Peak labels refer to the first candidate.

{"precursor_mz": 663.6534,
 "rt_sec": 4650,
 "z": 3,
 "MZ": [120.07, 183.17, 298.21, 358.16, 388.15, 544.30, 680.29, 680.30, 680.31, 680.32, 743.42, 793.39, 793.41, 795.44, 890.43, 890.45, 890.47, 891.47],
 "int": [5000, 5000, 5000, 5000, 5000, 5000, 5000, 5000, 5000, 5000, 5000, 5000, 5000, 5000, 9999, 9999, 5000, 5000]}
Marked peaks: 890.43 is y7, 298.21 is b3, 680.30 is y5, 793.39 is y6
Proposed peptides: {"LAIMDPASGDQPLFNEDR": "low, 60%", "something else": "low, 40%"}

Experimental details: The biological source of the sample is Chlamydomonas reinhardtii. Digestion: trypsin. Measurements were performed with TripleTOF 5600 as the instrument.